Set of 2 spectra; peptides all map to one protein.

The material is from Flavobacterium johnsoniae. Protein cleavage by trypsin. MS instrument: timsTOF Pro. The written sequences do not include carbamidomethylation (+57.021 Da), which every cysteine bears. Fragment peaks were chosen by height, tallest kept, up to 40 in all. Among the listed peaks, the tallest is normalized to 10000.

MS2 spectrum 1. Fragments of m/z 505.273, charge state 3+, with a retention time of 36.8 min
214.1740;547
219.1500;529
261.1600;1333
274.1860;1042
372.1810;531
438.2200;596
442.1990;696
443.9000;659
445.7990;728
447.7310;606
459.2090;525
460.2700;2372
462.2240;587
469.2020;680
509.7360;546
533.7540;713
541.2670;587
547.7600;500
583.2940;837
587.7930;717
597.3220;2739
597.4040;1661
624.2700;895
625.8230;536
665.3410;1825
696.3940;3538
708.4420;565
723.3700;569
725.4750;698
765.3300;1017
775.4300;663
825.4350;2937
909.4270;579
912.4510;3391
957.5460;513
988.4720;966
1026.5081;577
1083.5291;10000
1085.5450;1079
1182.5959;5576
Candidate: ALFVGNSEVHWVR [99%]
Annotated peaks: 1083.5291 (y9); 1182.5959 (y10); 696.3940 (y5); 825.4350 (y6); 597.3220 (y4); 460.2700 (y3); 665.3410 (y11^2+); 261.1600 (int LF); 274.1860 (y2); 583.2940 (y10-NH3^2+); 533.7540 (y9-NH3^2+); 447.7310 (y7-H2O^2+); 1026.5081 (y8)

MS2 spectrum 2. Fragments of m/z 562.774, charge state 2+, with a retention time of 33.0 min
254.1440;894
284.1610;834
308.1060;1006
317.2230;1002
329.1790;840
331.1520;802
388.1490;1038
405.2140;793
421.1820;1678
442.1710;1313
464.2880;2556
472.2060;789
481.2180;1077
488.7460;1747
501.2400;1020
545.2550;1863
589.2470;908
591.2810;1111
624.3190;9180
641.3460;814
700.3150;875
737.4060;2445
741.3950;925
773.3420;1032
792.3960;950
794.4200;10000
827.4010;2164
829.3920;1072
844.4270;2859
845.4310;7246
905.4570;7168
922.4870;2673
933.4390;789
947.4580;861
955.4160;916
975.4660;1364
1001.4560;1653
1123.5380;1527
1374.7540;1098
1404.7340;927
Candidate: DSQGLCFIGK [99%]
Annotated peaks: 794.4200 (y7); 624.3190 (y5); 905.4570 (y8-NH3); 922.4870 (y8); 464.2880 (y4); 737.4060 (y6); 388.1490 (b4); 501.2400 (b5); 308.1060 (int CF); 317.2230 (y3)

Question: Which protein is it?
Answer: tRNA-specific 2-thiouridylase MnmA (mnmA, A5FHA9).

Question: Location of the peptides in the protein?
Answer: DSQGLCFIGK (195-204), ALFVGNSEVHWVR (316-328).

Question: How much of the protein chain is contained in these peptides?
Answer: Residue count: 23 covered of 395 total (6%).